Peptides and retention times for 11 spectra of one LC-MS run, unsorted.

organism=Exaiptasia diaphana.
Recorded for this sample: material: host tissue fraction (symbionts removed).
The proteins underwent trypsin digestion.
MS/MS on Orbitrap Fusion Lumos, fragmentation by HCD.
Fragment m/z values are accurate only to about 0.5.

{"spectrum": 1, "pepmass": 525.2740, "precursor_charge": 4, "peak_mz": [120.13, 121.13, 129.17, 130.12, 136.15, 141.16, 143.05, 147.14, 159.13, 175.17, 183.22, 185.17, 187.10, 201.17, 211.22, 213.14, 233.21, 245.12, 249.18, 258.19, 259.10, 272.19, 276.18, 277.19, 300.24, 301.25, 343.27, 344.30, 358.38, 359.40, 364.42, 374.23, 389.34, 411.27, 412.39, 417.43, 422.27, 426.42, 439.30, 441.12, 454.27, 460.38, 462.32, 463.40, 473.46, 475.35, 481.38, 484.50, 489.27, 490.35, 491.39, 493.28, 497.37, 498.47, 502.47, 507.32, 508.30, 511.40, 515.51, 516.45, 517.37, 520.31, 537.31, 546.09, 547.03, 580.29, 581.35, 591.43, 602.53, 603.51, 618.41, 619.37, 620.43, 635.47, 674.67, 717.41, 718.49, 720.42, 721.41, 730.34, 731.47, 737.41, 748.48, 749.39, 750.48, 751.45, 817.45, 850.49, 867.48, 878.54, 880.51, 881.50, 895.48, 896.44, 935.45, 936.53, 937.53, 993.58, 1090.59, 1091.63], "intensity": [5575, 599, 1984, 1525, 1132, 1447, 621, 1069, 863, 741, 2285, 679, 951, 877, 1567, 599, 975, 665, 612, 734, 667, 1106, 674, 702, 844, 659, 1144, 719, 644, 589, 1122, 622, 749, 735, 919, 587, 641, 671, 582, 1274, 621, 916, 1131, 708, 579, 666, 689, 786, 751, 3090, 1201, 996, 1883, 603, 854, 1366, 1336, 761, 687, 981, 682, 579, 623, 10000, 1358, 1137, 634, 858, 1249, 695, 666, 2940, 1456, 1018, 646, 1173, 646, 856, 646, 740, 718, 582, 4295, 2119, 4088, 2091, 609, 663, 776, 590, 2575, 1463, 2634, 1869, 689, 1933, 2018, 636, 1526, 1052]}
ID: RVSFEEFLPIYHSAFQK
Posterior probability: 0.99
Labelled peaks: 147.14 is y1, 422.27 is y3, 493.28 is y4, 580.29 is y5, 717.41 is y6, 880.51 is y7, 993.58 is y8, 497.37 is y8++, 1090.59 is y9, 546.09 is y9++, 364.42 is y9+++, 602.53 is y10++, 343.27 is b3, 490.35 is b4, 619.37 is b5, 748.48 is b6, 895.48 is b7, 507.32 is b12+++, 258.19 is y2-NH3, 475.35 is y4-H2O, 462.32 is a4, 720.42 is a6, 129.17 is a1 or y1-H2O, 120.13 is imm. F, 136.15 is imm. Y, 491.39 is b4 isotope, 620.43 is b5 isotope, 718.49 is y6 isotope, 749.39 is b6 isotope, 881.50 is y7 isotope, 896.44 is b7 isotope, 1091.63 is y9 isotope
tR = 60.8 min

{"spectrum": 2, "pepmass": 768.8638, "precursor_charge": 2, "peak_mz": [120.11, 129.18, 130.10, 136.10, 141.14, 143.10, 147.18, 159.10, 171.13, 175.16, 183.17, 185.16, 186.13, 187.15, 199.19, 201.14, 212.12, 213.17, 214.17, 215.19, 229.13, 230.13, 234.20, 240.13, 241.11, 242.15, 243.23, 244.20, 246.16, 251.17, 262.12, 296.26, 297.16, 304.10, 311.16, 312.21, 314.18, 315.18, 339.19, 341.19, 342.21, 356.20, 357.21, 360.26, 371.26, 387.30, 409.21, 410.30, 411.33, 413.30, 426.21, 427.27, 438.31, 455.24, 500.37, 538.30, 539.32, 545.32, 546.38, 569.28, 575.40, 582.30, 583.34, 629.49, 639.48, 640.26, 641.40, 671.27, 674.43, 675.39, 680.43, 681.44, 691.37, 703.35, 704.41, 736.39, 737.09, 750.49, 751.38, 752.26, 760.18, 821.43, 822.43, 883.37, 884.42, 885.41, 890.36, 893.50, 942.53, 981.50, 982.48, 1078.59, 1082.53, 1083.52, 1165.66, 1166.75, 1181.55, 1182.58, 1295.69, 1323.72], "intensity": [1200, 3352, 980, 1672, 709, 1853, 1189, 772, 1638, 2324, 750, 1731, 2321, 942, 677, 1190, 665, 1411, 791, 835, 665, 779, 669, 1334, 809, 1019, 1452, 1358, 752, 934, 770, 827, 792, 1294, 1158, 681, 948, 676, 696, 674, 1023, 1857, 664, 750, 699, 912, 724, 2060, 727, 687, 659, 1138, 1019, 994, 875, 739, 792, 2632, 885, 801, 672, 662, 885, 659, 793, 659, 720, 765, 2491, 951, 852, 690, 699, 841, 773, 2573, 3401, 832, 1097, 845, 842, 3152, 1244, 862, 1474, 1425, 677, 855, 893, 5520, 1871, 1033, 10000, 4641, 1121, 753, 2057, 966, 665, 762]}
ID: LGANVTC[Carbamidomethyl]FEGGANAR
Posterior probability: 0.99
Labelled peaks: 175.16 is y1, 246.16 is y2, 360.26 is y3, 545.32 is y6, 674.43 is y7, 821.43 is y8, 981.50 is y9, 1082.53 is y10, 1181.55 is y11, 1295.69 is y12, 171.13 is b2, 242.15 is b3, 356.20 is b4, 455.24 is b5, 229.13 is y2-NH3, 342.21 is y3-H2O, 413.30 is y4-H2O, 339.19 is b4-NH3, 438.31 is b5-NH3, 538.30 is b6-H2O, 539.32 is b6-NH3, 143.10 is a2, 427.27 is a5, 760.18 is p-H2O++, 120.11 is imm. F, 546.38 is y6 isotope, 675.39 is y7 isotope, 822.43 is y8 isotope, 982.48 is y9 isotope, 1083.52 is y10 isotope, 1182.58 is y11 isotope
tR = 34.7 min

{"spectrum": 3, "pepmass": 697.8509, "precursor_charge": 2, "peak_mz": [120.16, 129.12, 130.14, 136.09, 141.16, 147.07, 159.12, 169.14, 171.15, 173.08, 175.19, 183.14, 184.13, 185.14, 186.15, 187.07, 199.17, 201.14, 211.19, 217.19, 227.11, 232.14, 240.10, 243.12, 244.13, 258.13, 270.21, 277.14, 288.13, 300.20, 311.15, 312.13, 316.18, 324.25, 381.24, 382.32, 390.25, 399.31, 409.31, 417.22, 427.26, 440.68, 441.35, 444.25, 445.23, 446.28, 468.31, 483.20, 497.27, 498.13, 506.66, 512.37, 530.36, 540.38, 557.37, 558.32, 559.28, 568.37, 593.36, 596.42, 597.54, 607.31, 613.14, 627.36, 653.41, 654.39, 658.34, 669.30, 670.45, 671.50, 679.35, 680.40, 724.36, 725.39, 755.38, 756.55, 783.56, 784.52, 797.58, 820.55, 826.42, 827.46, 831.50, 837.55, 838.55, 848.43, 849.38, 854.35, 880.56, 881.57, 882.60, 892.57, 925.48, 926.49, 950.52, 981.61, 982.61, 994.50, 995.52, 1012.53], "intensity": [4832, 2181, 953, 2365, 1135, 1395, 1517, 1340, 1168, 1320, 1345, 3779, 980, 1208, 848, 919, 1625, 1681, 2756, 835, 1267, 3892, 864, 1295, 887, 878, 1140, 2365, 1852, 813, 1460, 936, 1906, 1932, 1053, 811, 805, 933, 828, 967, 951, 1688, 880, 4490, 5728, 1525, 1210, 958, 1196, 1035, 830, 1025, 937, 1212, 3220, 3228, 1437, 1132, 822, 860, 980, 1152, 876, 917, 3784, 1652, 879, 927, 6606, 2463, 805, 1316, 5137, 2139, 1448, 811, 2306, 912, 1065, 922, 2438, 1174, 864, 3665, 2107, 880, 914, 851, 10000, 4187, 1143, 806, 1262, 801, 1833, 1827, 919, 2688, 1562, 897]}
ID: [Gln->pyro-Glu]-QGFELLAGQSFSK
Posterior probability: 0.99
Labelled peaks: 147.07 is y1, 381.24 is y3, 468.31 is y4, 596.42 is y5, 653.41 is y6, 724.36 is y7, 837.55 is y8, 950.52 is y9, 169.14 is b2, 316.18 is b3, 445.23 is b4, 558.32 is b5, 129.12 is y1-H2O, 217.19 is y2-NH3, 427.26 is b4-H2O, 141.16 is a2, 288.13 is a3, 417.22 is a4, 530.36 is a5, 540.38 is b5-H2O or y10++, 120.16 is imm. F, 446.28 is b4 isotope, 559.28 is b5 isotope, 838.55 is y8 isotope
tR = 68.1 min

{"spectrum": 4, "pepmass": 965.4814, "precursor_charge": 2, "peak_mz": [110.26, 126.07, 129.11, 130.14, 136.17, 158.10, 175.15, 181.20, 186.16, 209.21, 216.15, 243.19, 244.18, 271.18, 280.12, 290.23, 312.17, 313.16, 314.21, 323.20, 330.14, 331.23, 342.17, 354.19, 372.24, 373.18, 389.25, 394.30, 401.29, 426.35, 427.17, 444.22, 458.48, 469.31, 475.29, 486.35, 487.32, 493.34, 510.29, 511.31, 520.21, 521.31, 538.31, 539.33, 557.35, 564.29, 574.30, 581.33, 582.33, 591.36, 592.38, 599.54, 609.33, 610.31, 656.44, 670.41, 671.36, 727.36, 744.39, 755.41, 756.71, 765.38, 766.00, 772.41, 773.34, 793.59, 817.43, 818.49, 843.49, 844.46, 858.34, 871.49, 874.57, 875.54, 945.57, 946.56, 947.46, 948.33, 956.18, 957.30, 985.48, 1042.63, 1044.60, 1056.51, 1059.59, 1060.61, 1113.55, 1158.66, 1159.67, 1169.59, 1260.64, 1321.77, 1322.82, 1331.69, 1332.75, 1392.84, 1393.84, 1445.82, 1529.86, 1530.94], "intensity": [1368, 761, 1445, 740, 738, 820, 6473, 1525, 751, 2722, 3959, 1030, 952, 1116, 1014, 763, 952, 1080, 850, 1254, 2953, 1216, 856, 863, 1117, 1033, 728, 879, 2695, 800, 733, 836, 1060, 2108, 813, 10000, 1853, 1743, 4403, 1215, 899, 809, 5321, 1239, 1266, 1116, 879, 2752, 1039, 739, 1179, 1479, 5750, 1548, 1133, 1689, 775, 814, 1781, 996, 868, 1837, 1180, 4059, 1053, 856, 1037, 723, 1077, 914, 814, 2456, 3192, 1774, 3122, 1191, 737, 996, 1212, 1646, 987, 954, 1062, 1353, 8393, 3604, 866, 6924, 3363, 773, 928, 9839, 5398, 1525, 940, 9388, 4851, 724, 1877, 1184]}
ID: SQNAHAYVNAGFAIPVDR
Posterior probability: 0.99
Labelled peaks: 175.15 is y1, 290.23 is y2, 389.25 is y3, 486.35 is y4, 599.54 is y5, 670.41 is y6, 817.43 is y7, 874.57 is y8, 945.57 is y9, 1059.59 is y10, 1158.66 is y11, 1321.77 is y12, 1392.84 is y13, 1529.86 is y14, 216.15 is b2, 330.14 is b3, 401.29 is b4, 538.31 is b5, 609.33 is b6, 772.41 is b7, 871.49 is b8, 985.48 is b9, 1056.51 is b10, 1113.55 is b11, 1260.64 is b12, 1331.69 is b13, 372.24 is y3-NH3, 469.31 is y4-NH3, 1042.63 is y10-NH3, 312.17 is b3-H2O, 313.16 is b3-NH3, 520.21 is b5-H2O, 591.36 is b6-H2O, 592.38 is b6-NH3, 755.41 is b7-NH3, 510.29 is a5, 581.33 is a6, 744.39 is a7, 843.49 is a8, 110.26 is imm. H, 136.17 is imm. Y, 487.32 is y4 isotope, 539.33 is b5 isotope, 610.31 is b6 isotope, 671.36 is y6 isotope, 773.34 is b7 isotope, 875.54 is y8 isotope, 946.56 is y9 isotope, 1060.61 is y10 isotope, 1159.67 is y11 isotope, 1322.82 is y12 isotope, 1332.75 is b13 isotope, 1393.84 is y13 isotope, 1530.94 is y14 isotope
tR = 43.0 min

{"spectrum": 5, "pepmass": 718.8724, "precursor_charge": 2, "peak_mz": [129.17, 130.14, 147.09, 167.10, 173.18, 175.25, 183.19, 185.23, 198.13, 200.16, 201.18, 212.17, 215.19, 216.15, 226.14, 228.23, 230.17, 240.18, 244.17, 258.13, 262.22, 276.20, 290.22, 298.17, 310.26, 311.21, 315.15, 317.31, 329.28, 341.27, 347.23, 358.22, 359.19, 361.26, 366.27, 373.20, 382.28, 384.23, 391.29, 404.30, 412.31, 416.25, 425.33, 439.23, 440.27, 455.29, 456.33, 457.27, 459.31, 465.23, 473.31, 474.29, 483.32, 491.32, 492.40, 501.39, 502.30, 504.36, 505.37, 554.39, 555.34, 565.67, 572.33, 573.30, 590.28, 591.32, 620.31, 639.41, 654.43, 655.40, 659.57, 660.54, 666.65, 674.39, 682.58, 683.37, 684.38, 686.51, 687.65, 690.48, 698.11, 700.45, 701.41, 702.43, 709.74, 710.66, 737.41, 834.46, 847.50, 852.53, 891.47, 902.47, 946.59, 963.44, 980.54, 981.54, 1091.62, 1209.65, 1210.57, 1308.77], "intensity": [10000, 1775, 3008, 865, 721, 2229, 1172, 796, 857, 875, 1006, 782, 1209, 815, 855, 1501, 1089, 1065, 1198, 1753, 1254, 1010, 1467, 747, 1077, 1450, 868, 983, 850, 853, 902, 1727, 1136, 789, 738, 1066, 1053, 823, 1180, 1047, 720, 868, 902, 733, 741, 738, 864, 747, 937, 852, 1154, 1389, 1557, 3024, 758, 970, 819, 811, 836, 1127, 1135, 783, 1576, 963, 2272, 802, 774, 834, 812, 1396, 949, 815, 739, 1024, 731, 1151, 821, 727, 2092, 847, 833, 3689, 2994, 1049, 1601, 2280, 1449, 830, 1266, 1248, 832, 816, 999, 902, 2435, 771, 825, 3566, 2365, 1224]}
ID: KVTQQDFVGSAEK
Posterior probability: 0.99
Labelled peaks: 147.09 is y1, 276.20 is y2, 347.23 is y3, 491.32 is y5, 590.28 is y6, 737.41 is y7, 852.53 is y8, 980.54 is y9, 1209.65 is y11, 1308.77 is y12, 228.23 is b2, 329.28 is b3, 700.45 is b6, 847.50 is b7, 946.59 is b8, 129.17 is y1-H2O, 416.25 is y4-H2O, 473.31 is y5-H2O, 474.29 is y5-NH3, 834.46 is y8-H2O, 311.21 is b3-H2O, 439.23 is b4-H2O, 440.27 is b4-NH3, 683.37 is b6-NH3, 200.16 is a2, 492.40 is y5 isotope, 591.32 is y6 isotope, 981.54 is y9 isotope, 1210.57 is y11 isotope
tR = 17.9 min

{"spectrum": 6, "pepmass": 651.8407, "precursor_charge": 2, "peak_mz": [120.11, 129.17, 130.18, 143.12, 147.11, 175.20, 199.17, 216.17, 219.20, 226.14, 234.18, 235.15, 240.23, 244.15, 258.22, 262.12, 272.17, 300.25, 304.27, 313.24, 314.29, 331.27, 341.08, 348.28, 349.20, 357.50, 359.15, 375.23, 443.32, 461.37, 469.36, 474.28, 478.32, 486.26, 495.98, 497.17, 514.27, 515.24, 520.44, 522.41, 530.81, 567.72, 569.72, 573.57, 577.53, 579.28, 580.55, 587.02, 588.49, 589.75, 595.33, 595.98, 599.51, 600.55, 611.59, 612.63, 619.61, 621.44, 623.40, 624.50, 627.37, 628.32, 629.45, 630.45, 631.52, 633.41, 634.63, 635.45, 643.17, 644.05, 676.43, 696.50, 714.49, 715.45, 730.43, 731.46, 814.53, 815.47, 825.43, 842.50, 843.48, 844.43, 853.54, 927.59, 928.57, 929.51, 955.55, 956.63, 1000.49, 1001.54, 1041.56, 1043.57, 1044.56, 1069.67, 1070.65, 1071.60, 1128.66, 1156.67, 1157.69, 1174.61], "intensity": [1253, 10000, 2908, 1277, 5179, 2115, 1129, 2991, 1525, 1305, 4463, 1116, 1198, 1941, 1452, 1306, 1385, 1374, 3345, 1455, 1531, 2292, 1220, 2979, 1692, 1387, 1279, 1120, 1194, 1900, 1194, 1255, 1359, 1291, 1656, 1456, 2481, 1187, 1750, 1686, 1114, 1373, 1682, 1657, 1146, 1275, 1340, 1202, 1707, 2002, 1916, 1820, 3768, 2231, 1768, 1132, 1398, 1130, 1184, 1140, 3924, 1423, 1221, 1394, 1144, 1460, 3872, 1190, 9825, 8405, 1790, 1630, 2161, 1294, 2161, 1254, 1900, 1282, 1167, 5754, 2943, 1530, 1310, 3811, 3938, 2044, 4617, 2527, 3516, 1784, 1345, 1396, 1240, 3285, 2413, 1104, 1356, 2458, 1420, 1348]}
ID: RDQNISQLNSK
Posterior probability: 0.99
Labelled peaks: 147.11 is y1, 234.18 is y2, 348.28 is y3, 461.37 is y4, 676.43 is y6, 272.17 is b2, 514.27 is b4, 627.37 is b5, 714.49 is b6, 842.50 is b7, 955.55 is b8, 1069.67 is b9, 1156.67 is b10, 216.17 is y2-H2O, 825.43 is b7-NH3, 129.17 is a1, 244.15 is a2, 486.26 is a4, 443.32 is y4-H2O or y8-H2O++, 1128.66 is y10-H2O or a10, 643.17 is p-H2O++, 628.32 is b5 isotope, 715.45 is b6 isotope, 843.48 is b7 isotope, 956.63 is b8 isotope, 1070.65 is b9 isotope, 1157.69 is b10 isotope
tR = 13.2 min

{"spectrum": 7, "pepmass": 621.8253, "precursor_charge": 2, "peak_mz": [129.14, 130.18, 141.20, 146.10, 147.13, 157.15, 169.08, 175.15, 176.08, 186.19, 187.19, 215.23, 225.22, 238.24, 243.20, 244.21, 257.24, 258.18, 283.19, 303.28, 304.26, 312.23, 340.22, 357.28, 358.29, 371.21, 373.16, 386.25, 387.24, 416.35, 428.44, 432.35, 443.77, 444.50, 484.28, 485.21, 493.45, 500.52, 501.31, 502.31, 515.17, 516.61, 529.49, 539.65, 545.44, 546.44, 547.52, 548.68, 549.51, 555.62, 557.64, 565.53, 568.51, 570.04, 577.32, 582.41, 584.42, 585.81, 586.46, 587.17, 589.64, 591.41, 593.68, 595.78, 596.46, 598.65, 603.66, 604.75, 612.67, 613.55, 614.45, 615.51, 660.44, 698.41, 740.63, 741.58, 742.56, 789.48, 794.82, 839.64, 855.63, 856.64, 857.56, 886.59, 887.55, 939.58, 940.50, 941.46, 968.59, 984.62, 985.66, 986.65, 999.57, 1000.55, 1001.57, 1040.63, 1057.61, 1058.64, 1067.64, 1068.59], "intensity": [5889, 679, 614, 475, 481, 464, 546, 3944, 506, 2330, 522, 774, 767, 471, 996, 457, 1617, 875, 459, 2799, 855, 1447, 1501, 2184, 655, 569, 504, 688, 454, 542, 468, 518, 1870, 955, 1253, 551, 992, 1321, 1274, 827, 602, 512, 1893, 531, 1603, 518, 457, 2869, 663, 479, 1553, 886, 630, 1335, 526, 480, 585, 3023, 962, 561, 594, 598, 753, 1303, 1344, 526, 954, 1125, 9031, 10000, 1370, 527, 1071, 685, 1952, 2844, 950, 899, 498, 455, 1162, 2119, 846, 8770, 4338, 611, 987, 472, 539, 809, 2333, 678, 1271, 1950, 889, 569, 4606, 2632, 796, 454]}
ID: GKGNPEDLEKR
Posterior probability: 0.99
Labelled peaks: 175.15 is y1, 303.28 is y2, 432.35 is y3, 545.44 is y4, 660.44 is y5, 789.48 is y6, 886.59 is y7, 443.77 is y7++, 1000.55 is y8, 1057.61 is y9, 529.49 is y9++, 186.19 is b2, 243.20 is b3, 357.28 is b4, 698.41 is b7, 940.50 is b9, 1068.59 is b10, 157.15 is y1-H2O, 169.08 is b2-NH3, 225.22 is b3-H2O, 340.22 is b4-NH3, 215.23 is a3, 612.67 is p-H2O++, 358.29 is b4 isotope, 546.44 is y4 isotope, 887.55 is y7 isotope, 941.46 is b9 isotope, 1001.57 is y8 isotope, 1058.64 is y9 isotope
tR = 11.2 min

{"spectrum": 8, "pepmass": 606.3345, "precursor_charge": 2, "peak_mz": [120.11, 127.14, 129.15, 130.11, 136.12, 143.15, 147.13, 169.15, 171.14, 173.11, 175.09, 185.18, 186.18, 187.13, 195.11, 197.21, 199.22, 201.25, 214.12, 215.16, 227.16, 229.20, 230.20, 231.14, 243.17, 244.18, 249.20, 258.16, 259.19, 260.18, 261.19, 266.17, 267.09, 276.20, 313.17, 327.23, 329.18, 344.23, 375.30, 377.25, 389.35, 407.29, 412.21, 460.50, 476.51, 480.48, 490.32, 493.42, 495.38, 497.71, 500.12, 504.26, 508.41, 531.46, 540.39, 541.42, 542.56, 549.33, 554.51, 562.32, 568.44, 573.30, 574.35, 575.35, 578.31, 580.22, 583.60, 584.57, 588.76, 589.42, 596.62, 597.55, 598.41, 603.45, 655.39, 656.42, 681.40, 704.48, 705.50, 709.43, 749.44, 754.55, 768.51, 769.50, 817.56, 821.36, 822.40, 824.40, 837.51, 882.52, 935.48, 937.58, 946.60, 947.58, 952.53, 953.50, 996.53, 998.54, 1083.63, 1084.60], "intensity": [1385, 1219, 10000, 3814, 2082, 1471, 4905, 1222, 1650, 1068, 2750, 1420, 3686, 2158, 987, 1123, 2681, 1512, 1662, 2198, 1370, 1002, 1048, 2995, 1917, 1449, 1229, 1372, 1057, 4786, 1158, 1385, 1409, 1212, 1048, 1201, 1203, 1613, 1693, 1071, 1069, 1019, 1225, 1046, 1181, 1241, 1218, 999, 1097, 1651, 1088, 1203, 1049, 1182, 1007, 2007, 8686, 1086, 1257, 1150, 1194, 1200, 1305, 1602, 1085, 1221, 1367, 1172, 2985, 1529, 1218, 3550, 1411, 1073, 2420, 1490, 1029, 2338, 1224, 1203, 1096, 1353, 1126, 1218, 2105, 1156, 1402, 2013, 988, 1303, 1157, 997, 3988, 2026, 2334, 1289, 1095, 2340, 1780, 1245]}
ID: KHELTIDDLK
Posterior probability: 0.99
Labelled peaks: 147.13 is y1, 260.18 is y2, 375.30 is y3, 603.45 is y5, 704.48 is y6, 817.56 is y7, 946.60 is y8, 1083.63 is y9, 542.56 is y9++, 266.17 is b2, 508.41 is b4, 837.51 is b7, 952.53 is b8, 129.15 is y1-H2O, 249.20 is b2-NH3, 377.25 is b3-H2O, 935.48 is b8-NH3, 490.32 is y4 or b4-H2O, 597.55 is p-H2O++, 705.50 is y6 isotope, 947.58 is y8 isotope, 953.50 is b8 isotope, 1084.60 is y9 isotope
tR = 21.9 min

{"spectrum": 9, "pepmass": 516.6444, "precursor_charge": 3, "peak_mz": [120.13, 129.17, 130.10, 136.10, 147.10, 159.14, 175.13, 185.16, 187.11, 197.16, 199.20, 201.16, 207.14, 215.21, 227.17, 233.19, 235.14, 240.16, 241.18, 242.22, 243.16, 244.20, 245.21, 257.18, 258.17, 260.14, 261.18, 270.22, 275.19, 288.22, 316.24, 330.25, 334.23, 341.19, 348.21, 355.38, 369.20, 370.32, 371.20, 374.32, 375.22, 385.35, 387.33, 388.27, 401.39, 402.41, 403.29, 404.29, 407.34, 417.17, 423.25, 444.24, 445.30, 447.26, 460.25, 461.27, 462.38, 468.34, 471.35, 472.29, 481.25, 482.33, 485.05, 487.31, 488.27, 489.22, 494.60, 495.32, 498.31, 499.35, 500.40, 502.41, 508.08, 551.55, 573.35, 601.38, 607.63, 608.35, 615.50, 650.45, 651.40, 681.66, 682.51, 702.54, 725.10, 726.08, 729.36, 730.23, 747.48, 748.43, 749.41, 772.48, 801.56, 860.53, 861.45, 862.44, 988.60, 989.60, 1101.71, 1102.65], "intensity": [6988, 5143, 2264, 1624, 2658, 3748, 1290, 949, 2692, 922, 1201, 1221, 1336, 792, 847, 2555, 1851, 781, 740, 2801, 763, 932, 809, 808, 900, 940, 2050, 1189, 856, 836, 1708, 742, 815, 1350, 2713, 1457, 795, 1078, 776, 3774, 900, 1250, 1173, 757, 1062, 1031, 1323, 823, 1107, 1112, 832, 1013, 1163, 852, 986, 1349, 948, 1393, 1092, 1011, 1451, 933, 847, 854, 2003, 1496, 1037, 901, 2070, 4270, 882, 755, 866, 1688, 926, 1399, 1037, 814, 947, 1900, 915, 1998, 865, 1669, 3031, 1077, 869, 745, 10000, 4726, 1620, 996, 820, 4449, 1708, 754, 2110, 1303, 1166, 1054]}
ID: VSFLLKLPGADFIK
Posterior probability: 0.99
Labelled peaks: 147.10 is y1, 260.14 is y2, 407.34 is y3, 650.45 is y6, 747.48 is y7, 374.32 is y7++, 860.53 is y8, 988.60 is y9, 330.25 is y9+++, 1101.71 is y10, 551.55 is y10++, 681.66 is y12++, 725.10 is y13++, 187.11 is b2, 334.23 is b3, 447.26 is b4, 801.56 is b7, 401.39 is b7++, 129.17 is y1-H2O, 242.22 is y2-H2O, 316.24 is b3-H2O, 159.14 is a2, 120.13 is imm. F, 651.40 is y6 isotope, 748.43 is y7 isotope, 861.45 is y8 isotope, 989.60 is y9 isotope
tR = 64.6 min

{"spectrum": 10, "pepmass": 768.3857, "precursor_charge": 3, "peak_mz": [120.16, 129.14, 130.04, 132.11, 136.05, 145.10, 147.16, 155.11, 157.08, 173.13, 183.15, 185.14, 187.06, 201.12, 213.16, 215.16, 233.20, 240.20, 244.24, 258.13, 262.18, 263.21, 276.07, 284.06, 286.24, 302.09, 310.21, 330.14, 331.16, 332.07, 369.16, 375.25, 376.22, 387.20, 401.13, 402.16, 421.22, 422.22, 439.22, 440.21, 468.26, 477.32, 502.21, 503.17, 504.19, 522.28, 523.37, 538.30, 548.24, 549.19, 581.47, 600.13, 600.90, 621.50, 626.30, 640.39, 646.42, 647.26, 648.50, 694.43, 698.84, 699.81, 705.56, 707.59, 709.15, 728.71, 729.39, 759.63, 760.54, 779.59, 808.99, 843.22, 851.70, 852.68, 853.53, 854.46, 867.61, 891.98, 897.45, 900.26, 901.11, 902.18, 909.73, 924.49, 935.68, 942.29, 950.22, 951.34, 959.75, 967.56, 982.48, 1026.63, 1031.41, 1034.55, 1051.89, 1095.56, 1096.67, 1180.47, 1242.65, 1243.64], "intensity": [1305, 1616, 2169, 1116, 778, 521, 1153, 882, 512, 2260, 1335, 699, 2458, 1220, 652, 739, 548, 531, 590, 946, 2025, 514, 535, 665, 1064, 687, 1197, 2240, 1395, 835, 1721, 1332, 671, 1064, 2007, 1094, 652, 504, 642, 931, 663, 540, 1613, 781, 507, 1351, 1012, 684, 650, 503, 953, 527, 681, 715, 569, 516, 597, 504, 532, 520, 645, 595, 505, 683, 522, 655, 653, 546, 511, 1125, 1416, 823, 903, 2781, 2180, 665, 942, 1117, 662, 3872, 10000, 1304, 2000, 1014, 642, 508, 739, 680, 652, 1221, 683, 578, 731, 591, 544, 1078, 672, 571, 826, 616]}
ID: EAGEVLFTDVFKDGTGVVEYK
Posterior probability: 0.99
Labelled peaks: 147.16 is y1, 310.21 is y2, 439.22 is y3, 538.30 is y4, 694.43 is y6, 967.56 is y9, 1095.56 is y10, 548.24 is y10++, 1242.65 is y11, 779.59 is y14++, 909.73 is y16++, 201.12 is b2, 258.13 is b3, 387.20 is b4, 129.14 is y1-H2O, 421.22 is y3-H2O, 183.15 is b2-H2O, 240.20 is b3-H2O, 369.16 is b4-H2O, 468.26 is b5-H2O, 522.28 is b10-H2O++, 173.13 is a2, 120.16 is imm. F, 136.05 is imm. Y, 1096.67 is y10 isotope, 1243.64 is y11 isotope
tR = 64.9 min

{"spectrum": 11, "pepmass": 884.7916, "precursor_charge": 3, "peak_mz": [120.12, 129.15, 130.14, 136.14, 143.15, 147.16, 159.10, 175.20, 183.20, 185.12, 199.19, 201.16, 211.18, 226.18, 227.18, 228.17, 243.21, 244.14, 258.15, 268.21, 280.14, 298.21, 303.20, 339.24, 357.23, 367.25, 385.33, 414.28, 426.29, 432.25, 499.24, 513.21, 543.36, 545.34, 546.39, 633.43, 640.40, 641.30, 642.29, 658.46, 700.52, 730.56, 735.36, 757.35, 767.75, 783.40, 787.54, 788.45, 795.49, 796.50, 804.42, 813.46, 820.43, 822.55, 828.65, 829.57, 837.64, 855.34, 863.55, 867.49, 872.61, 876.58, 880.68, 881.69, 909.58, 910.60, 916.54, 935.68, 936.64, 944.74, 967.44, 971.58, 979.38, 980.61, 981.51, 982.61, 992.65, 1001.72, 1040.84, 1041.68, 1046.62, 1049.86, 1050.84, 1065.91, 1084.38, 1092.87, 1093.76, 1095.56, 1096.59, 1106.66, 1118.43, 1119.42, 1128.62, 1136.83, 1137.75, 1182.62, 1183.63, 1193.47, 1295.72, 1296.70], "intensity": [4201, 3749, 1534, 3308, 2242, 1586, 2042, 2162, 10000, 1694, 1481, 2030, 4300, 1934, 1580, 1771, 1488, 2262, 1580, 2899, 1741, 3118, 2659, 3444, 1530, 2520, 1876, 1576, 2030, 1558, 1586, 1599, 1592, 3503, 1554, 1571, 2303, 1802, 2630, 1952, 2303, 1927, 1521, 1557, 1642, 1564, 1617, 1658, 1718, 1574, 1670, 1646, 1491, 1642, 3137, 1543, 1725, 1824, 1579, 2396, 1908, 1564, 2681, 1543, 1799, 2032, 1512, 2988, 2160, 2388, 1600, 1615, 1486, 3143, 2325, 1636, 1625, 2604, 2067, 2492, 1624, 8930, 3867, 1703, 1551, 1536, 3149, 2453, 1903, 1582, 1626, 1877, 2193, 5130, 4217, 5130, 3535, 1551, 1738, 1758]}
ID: GLPISSPLQSVDYLSDANHILEQR
Posterior probability: 0.99
Labelled peaks: 175.20 is y1, 303.20 is y2, 432.25 is y3, 545.34 is y4, 658.46 is y5, 795.49 is y6, 909.58 is y7, 1095.56 is y9, 1182.62 is y10, 1295.72 is y11, 787.54 is y13++, 880.68 is y15++, 944.74 is y16++, 1049.86 is y18++, 1136.83 is y20++, 268.21 is b3, 872.61 is b17++, 414.28 is y3-H2O, 640.40 is y5-H2O, 143.15 is a2, 980.61 is y8 or b10, 136.14 is imm. Y, 546.39 is y4 isotope, 1096.59 is y9 isotope, 1183.63 is y10 isotope, 1296.70 is y11 isotope
tR = 69.0 min